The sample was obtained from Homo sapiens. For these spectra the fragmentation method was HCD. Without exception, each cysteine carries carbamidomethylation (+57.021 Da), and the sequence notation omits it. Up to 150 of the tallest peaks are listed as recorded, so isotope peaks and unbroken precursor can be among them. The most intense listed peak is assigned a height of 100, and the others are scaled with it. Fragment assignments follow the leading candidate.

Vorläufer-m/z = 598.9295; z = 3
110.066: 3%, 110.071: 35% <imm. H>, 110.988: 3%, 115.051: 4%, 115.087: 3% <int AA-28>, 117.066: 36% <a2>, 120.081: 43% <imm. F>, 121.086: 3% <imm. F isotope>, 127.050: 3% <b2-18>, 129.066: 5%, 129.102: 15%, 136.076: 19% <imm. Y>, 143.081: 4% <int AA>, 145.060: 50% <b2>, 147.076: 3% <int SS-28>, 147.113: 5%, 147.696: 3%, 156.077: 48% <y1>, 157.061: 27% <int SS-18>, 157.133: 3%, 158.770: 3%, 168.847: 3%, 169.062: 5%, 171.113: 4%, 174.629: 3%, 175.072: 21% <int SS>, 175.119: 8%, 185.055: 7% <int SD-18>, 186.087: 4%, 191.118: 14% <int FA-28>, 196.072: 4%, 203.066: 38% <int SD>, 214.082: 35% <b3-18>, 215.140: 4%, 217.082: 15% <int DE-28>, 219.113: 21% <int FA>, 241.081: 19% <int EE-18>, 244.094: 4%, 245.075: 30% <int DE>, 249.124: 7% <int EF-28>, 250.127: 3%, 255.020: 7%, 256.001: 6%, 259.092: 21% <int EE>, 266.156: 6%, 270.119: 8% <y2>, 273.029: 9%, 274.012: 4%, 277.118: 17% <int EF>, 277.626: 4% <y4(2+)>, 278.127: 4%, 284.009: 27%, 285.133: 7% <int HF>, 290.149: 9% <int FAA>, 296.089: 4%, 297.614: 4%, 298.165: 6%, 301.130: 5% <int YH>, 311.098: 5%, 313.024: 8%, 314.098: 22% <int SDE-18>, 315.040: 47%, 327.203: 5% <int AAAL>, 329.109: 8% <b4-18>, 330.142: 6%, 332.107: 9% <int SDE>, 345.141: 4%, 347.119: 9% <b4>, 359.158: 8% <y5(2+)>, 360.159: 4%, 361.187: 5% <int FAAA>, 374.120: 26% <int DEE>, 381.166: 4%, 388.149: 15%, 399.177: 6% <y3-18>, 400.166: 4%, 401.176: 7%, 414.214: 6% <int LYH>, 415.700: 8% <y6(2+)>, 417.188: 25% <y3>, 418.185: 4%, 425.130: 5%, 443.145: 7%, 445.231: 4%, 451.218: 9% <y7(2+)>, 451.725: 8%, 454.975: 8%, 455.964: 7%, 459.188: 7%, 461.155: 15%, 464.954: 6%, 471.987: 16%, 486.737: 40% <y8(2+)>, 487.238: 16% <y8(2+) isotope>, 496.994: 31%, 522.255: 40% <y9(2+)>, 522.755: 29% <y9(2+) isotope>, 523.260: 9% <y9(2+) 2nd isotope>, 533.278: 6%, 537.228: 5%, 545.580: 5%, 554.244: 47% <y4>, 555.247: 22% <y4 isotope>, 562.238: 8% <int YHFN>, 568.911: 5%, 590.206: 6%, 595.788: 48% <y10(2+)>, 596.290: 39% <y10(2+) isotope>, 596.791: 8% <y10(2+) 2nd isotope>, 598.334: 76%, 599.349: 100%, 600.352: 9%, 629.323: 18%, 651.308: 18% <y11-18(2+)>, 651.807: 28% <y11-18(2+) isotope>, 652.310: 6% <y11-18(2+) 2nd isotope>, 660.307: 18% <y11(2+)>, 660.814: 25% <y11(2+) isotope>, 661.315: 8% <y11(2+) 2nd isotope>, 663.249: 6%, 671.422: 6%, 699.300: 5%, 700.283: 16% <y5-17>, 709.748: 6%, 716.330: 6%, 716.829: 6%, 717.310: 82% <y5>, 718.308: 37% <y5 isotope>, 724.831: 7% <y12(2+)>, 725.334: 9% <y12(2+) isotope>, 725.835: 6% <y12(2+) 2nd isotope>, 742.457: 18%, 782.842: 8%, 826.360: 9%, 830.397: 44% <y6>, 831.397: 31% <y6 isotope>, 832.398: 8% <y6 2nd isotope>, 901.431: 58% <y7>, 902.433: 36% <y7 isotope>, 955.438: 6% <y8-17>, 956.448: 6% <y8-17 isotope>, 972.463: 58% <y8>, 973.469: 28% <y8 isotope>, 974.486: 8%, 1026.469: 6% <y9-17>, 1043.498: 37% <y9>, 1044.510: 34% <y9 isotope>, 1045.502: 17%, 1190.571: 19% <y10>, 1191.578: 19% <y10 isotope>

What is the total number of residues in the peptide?
16 residues.

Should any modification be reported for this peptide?
Modifications to report: none.

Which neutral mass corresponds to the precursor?
1793.767 Da, where the mass equals 3 times (m/z − 1.00728).

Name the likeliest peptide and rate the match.
GSSDEEFAAALYHFNH
Reliability: 0.99

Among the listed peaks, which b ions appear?
b2 and b4.

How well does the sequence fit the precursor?
Calculated m/z 598.9288 implies an error of +1.2 ppm.

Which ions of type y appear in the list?
y1, y2, y3, y4, y5, y6, y7, y8, y9, y10, y11 and y12.